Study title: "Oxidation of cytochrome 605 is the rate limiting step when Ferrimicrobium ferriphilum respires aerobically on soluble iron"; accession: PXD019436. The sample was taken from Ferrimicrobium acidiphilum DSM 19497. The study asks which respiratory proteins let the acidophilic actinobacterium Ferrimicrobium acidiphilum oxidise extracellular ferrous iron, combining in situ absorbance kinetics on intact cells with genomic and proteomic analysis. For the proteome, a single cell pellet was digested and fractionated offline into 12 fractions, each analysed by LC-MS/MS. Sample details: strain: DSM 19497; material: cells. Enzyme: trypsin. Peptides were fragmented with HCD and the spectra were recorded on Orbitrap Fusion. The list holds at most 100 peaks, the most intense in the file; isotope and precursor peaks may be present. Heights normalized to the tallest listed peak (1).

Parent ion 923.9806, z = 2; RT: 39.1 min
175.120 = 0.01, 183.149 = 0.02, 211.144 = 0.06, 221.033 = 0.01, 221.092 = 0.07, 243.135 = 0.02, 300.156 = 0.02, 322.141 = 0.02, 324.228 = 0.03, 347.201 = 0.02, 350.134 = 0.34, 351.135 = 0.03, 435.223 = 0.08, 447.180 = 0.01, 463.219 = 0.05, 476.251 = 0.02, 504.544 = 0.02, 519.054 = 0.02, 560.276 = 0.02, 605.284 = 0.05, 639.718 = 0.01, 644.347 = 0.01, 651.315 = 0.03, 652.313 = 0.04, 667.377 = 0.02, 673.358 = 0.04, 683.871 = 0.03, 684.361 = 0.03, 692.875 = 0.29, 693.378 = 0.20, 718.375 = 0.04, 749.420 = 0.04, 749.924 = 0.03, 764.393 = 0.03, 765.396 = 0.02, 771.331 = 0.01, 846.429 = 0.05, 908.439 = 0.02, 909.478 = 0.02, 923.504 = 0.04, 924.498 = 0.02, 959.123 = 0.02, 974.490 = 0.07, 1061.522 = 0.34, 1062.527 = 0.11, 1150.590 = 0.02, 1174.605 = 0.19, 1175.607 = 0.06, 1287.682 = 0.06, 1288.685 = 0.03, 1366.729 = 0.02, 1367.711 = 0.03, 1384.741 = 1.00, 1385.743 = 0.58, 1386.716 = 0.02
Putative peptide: YGQ[+0.9840]IPLLSQQIEEATR
Est. probability: 0.99
Modifications: deamidation on Q3
Precursor mass error: -0.3 ppm
Bonds covered: 13 of 15
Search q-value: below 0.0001
Source protein: Chaperone protein ClpB (clpB, A0A0D8FVV8)
Protein positions: 491-506
Species: Ferrimicrobium acidiphilum
Neutral mass: 1845.947 Da
Order not fixed by the main ion series: Y1-G2, A14-T15
Peaks accounted for: 175.120 [y1], 347.201 [y3], 476.251 [y4], 605.284 [y5], 718.375 [y6], 846.429 [y7], 974.490 [y8], 1061.522 [y9], 1174.605 [y10], 1287.682 [y11], 644.347 [y11++], 1384.741 [y12], 692.875 [y12++], 749.420 [y13++], 221.092 [b2], 350.134 [b3], 463.219 [b4], 560.276 [b5], 673.358 [b6], 1366.729 [y12-H2O], 1367.711 [y12-NH3], 683.871 [y12-H2O++], 684.361 [y12-NH3++], 322.141 [a3], 435.223 [a4], 183.149 [int IP-CO], 211.144 [int IP], 243.135 [int Q[+0.9840]I], 300.156 [int GQ[+0.9840]I], 324.228 [int IPL], 667.377 [int PLLSQQ], 351.135 [b3 isotope], 693.378 [y12++ isotope], 749.924 [y13++ isotope], 1062.527 [y9 isotope], 1175.607 [y10 isotope], 1288.685 [y11 isotope], 1385.743 [y12 isotope]